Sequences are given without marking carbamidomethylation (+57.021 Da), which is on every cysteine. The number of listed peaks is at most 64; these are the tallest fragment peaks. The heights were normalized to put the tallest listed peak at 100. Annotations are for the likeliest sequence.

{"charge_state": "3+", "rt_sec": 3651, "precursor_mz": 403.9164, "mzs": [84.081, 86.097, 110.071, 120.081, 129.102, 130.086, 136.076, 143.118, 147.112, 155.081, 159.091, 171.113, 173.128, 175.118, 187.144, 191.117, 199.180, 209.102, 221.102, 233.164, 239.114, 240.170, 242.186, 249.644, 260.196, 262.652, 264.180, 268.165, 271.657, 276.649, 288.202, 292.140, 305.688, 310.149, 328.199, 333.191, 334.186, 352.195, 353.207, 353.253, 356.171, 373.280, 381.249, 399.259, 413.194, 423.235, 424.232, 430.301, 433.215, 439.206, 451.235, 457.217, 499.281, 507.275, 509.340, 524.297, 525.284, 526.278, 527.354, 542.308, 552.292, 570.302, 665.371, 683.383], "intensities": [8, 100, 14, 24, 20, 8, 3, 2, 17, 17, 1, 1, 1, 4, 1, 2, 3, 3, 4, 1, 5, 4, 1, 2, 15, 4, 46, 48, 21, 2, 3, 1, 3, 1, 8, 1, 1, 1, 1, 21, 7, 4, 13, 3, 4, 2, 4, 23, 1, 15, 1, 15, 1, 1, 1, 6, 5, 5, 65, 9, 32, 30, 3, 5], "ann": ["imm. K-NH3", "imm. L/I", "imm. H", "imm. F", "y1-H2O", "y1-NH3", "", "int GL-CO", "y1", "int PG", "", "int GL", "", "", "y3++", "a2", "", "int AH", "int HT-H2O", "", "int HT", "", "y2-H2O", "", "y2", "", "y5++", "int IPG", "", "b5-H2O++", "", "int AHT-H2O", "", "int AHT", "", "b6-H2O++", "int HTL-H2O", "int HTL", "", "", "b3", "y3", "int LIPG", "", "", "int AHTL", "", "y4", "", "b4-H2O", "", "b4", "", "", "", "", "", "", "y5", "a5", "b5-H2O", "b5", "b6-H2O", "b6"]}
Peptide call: FAHTLIPGLIK, 99%
Modifications: none
Calculated monoisotopic mass: 1208.7281 Da
Bonds covered: 8 of 10
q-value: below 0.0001

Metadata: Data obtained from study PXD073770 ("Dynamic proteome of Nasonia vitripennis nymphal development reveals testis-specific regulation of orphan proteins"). The origin of the sample is Nasonia vitripennis. Proteolytic enzyme: trypsin. The data come from Q Exactive HF.